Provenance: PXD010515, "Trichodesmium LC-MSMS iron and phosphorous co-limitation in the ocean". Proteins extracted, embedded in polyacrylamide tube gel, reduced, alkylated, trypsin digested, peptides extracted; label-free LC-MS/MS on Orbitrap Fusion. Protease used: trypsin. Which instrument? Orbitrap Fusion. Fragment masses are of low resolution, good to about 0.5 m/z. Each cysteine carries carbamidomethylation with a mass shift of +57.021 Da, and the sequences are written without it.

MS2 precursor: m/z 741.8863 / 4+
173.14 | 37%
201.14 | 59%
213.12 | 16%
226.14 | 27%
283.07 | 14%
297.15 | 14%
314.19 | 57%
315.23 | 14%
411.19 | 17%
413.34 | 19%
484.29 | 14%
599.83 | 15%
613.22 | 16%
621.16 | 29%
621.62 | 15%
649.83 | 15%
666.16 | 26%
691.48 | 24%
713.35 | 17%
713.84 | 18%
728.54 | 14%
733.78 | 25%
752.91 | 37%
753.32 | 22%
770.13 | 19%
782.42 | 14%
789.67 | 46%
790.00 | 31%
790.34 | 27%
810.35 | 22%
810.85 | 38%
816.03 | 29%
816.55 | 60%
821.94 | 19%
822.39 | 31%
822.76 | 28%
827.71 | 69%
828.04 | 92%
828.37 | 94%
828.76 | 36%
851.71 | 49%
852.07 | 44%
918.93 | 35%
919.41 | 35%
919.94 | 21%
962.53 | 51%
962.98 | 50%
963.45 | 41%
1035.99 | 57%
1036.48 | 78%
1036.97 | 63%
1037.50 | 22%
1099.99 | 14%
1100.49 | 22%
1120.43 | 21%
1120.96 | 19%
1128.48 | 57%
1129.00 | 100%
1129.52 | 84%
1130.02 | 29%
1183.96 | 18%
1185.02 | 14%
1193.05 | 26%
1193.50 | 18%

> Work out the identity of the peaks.
y10^2 = 599.83 | y12^2 +QV = 713.35 | y13^2 +H = 782.42 | y14^2 +G = 810.85 | y16^2 +GC = 918.93 | y16^3 = 613.22 | y17^2 +S = 962.53 | y18^2 +F = 1036.48 | y19^2 +Q = 1099.99 | y19^3 = 733.78 | y20^2 +G = 1129.00 | y20^3 = 752.91 | y21^2 +Q = 1193.05 | y22^3 +P = 828.04 | y23^3 +A = 851.71 | b2 +SI = 201.14 | b3 +I = 314.19 | b4 +V = 413.34 | b5 +A = 484.29 | a2 = 173.14 | b7-H2O or y18^3 = 691.48

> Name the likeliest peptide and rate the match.
1) SIIVAPQGQFSGCGHQVTTNRPINVQR (confidence 99%)

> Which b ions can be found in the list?
b2, b3, b4 and b5.

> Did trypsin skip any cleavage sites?
Missed sites: 0.

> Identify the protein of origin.
5'-nucleotidase (Tery_2384, Q112H0), residues 53 to 79.

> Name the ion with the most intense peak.
m/z 1129.00, ion y20^2, the last 20 residues (GQFSGCGHQVTTNRPINVQR), charge 2+.